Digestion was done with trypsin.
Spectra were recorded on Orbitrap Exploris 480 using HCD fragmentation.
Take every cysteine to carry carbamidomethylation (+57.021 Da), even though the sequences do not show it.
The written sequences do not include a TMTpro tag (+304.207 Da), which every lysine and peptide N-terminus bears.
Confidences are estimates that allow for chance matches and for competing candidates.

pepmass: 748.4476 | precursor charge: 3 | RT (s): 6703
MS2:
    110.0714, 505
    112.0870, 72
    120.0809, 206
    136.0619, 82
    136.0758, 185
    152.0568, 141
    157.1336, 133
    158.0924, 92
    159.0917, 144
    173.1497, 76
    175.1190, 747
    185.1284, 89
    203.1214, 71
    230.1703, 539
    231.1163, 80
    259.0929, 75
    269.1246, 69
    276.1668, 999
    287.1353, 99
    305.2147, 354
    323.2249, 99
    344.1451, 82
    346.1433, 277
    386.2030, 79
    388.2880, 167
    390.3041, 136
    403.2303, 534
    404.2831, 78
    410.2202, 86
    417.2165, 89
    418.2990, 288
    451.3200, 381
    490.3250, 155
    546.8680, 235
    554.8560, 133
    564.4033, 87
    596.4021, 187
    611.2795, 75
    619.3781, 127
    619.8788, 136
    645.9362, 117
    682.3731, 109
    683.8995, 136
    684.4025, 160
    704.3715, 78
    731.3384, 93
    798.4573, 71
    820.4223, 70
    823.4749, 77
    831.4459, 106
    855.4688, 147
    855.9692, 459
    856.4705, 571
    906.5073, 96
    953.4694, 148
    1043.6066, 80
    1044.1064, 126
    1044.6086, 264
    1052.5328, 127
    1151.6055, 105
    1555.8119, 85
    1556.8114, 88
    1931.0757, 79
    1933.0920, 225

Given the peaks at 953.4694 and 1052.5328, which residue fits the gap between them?
For a gap of 99.0634, the match is valine (V), with residue mass 99.0684.

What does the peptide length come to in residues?
14 residues long.

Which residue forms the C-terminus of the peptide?
The residue is arginine (R).

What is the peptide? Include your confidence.
IKELVVTQLGYDTR [99%]

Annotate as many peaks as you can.
112.0870  Imm-R-NH3
136.0758  Imm-Y
158.0924  y1-NH3
175.1190  y1
276.1668  y2
305.2147  tag ion
390.3041  a1
418.2990  b1
490.3250  b3^2
546.8680  b4^2
596.4021  b5^2
611.2795  y5
645.9362  b6^2
953.4694  y8
1052.5328  y9
1151.6055  y10

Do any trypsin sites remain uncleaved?
1: after K2.

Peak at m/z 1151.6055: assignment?
mz=1151.6055; ion=y10; description=the last 10 residues (VVTQLGYDTR), charge 1+

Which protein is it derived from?
ATP-dependent 6-phosphofructokinase, platelet type (PFKP, Q01813), residues 288 to 301.